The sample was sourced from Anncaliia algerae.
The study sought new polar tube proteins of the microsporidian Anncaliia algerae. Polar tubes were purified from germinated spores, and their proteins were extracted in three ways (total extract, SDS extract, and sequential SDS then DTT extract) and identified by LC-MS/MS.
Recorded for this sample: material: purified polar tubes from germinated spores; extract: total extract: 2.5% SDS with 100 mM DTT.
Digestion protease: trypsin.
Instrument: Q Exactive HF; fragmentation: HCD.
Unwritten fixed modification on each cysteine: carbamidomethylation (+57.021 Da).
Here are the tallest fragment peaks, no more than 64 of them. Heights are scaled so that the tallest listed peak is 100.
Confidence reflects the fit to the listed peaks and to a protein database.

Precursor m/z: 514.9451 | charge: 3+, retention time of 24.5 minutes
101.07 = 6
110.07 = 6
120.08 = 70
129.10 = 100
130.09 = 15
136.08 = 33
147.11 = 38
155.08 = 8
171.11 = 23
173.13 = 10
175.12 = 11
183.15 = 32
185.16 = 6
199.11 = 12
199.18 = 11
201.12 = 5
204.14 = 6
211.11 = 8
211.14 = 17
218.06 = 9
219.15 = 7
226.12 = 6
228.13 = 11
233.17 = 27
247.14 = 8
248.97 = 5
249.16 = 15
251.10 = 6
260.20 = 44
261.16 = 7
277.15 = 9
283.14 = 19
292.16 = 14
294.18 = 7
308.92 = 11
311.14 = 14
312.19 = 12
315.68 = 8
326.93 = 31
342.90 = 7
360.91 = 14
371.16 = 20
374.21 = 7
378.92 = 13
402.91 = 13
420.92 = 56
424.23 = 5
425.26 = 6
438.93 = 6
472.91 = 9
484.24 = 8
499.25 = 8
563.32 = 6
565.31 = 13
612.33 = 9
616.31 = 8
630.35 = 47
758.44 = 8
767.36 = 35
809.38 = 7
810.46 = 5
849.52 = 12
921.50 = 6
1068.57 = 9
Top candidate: TPLYFYKPGTDLK (prob. 99%)
Modified residues: none
Calculated mass: 1541.8130 Da
Precursor error: +0.3 ppm
Backbone bonds with an ion: 8 of 12
Protein's organism: Anncaliia algerae
Order taken from the database: T1-P2, P8-D11
Assignments: y1-H2O 129.10 | imm. F 120.08 | y6 630.35 | y2 260.20 | y1 147.11 | imm. Y 136.08 | a2 171.11 | PGTD internal 371.16 | y1-NH3 130.09 | b2 199.11 | b3 312.19 | y6-H2O 612.33 | y9 1068.57 | y6²⁺ 315.68 | PGTDL internal 484.24 | y7 758.44 | b3-H2O 294.18 | PLY internal 374.21 | y8 921.50